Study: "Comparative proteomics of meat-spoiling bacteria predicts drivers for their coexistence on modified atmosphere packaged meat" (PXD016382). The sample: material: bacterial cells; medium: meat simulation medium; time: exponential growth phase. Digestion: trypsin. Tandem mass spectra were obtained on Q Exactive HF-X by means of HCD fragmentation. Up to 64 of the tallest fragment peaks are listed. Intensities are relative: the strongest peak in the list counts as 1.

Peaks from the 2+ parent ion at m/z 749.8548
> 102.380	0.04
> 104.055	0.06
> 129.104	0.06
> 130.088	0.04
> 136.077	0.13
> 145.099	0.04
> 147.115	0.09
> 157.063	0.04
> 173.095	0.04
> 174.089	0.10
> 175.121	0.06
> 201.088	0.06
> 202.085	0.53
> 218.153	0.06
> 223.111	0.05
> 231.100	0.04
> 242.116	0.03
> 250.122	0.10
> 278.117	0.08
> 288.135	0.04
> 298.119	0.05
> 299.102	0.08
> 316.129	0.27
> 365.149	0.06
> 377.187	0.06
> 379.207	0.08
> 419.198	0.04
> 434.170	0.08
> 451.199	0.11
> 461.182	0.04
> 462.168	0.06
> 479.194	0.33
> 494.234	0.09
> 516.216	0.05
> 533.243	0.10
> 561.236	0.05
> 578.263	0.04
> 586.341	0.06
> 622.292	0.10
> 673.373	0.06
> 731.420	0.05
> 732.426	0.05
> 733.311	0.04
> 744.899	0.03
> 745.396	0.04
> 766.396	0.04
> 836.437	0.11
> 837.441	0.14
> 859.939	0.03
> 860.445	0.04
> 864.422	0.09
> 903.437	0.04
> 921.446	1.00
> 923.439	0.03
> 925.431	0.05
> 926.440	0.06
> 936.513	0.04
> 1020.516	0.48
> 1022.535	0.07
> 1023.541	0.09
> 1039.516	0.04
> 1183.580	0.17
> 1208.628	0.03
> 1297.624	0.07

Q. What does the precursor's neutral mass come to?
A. Subtract 1.00728 from the m/z and multiply the result by 2: 1497.695 Da.

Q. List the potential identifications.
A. NSNYVGIEQDTMK
Chance of being right: 99%

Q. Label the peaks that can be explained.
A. imm. M 104.06, y1-H2O 129.10, y1-NH3 130.09, imm. Y 136.08, y1 147.12, a2 174.09, b2 202.09, internal NY-CO 250.12, internal NY 278.12, a3 288.14, b3-H2O 298.12, b3-NH3 299.10, b3 316.13, internal SNY 365.15, internal NYV 377.19, y3 379.21, a4 451.20, b4-H2O 461.18, b4-NH3 462.17, b4 479.19, y4 494.23, b5-NH3 561.24, b5 578.26, y5 622.29, y7 864.42, y8-H2O 903.44, y8 921.45, y9 1020.52, y10 1183.58, y11 1297.62

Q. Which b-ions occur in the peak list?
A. b2, b3, b4 and b5.

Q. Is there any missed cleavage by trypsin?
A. No.